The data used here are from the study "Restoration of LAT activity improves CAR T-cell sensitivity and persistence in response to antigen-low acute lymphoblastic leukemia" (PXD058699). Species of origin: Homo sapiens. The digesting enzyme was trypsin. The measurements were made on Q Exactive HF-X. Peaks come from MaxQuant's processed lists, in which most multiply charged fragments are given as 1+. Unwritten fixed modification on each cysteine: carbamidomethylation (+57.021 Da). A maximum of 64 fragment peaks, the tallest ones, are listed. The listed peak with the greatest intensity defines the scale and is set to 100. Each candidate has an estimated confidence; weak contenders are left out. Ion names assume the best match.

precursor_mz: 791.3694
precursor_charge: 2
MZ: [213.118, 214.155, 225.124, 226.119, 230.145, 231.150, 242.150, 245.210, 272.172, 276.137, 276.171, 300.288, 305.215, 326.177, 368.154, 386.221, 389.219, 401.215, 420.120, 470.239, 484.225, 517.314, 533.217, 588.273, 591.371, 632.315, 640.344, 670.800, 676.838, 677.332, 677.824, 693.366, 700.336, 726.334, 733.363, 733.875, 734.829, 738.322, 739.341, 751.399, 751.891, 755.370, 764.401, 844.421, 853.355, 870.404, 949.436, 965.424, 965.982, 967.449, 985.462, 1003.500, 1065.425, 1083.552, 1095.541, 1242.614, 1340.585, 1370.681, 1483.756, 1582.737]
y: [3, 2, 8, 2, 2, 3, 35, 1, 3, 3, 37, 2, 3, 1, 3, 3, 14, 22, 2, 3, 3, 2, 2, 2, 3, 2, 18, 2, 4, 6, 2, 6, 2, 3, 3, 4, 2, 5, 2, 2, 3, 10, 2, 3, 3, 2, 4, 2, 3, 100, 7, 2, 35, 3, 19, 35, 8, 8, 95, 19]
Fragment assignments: y3 +PER at 401.215 | y6 +GIS(ph) at 738.322 | y7 +D at 853.355 | y9 +PD at 1065.425 | y9++ at 533.217 | y11 +FK at 1340.585 | y11++ at 670.800 | y12++ +Q at 734.829 | b2 +IQ at 242.150 | b3 +F at 389.219 | b4 +K at 517.314 | b7 +PDD at 844.421 | y4-H3PO4 at 470.239 | y6-H3PO4 at 640.344 | y7-H3PO4 at 755.370 | y8-H3PO4 at 870.404 | y9-H3PO4 at 967.449 | y9-H3PO4++ at 484.225 | y10-H3PO4 at 1095.541 | y11-H3PO4 at 1242.614 | y12-H3PO4 at 1370.681 | b2-NH3 at 225.124 | b10-H3PO4 at 1083.552 | a2 at 214.155 | int FK at 276.171
Interpretation: IQFKPDDGIS(ph)PER (0.99)
Elemental formula: C66H105N18O25P | Backbone bonds with an ion: 7 of 12 | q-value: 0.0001 | Source protein: Far upstream element-binding protein 3 (FUBP3, Q96I24) | Protein positions: 287-299 | Taxon: Homo sapiens | Observed mass: 1580.724 Da | Stretches of unproven order: P5-D6, G8-S10, P11-R13